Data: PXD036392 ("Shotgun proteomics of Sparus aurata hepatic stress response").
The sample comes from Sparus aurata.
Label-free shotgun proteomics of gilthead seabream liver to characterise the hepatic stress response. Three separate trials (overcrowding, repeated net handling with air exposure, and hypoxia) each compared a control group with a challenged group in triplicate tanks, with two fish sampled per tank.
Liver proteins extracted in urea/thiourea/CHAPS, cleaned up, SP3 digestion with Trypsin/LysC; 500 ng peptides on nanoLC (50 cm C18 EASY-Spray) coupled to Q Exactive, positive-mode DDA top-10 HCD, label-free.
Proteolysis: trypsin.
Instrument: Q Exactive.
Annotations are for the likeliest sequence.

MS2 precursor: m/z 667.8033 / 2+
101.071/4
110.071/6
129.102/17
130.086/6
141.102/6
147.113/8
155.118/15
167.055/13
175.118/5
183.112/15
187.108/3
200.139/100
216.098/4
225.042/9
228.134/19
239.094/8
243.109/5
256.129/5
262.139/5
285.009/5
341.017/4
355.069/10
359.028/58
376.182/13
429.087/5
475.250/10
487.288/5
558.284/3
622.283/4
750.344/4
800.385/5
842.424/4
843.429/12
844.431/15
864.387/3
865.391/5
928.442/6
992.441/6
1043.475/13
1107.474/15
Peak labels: 101.071 -> imm Q, 129.102 -> y1-H2O, 130.086 -> y1-NH3, 147.113 -> y1, 200.139 -> a2, 228.134 -> b2, 243.109 -> internal-NQ, 262.139 -> y2, 376.182 -> y3, 475.250 -> y4, 558.284 -> y5-CH4SO, 622.283 -> y5, 750.344 -> y6, 800.385 -> y7-CH4SO, 864.387 -> y7, 928.442 -> y9-CH4SO, 992.441 -> y9, 1043.475 -> y10-CH4SO, 1107.474 -> y10
Candidate: NIDGANQM[+15.9949]VNDK - 0.99
Mods: oxidation on M8
Monoisotopic mass: 1333.5932 Da
Cleavages seen: 9 of 11
Protein match: Perilipin (PLIN2, A0A671YVB0)
Protein positions: 265-276
Organism: Sparus aurata
Neutral mass: 1333.592 Da
Order taken from the database: N1-I2, G4-A5